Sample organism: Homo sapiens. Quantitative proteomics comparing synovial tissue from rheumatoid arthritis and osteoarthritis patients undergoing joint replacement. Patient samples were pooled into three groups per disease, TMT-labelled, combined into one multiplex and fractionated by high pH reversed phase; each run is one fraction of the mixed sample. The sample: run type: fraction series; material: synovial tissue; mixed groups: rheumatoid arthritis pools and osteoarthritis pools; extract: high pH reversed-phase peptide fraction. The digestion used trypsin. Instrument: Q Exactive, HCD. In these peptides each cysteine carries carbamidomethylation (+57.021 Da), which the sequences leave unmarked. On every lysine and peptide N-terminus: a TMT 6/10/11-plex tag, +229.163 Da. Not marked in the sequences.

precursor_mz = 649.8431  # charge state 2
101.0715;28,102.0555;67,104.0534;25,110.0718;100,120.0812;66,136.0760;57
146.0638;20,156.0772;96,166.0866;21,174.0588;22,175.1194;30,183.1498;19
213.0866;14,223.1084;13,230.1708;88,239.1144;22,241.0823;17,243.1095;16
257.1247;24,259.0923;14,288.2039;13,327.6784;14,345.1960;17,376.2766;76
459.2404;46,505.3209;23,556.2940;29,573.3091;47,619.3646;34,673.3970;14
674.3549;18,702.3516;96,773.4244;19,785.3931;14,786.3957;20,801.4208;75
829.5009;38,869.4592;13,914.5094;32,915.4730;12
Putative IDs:
  DLDEVLQTH (99%)
PTMs: only the fixed ones | Elemental formula: C53[13C]4H92N13[15N]O20 | Error: -0.0 ppm | Protein: Ribosome maturation protein SBDS (SBDS, Q9Y3A5) | Residues: 46-54 | Species: Homo sapiens | Peptide ends: one end was not made by the enzyme | Stretches of unproven order: L2-D3
Peak assignments: immonium Q at 101.0715 | immonium E at 102.0555 | immonium H at 110.0718 | y1 at 156.0772 | whole tag at 230.1708 | y2-H2O at 239.1144 | y2 at 257.1247 | b1 at 345.1960 | b3 at 573.3091 | a4 at 674.3549 | b4 at 702.3516 | a5 at 773.4244 | b5 at 801.4208 | b6 at 914.5094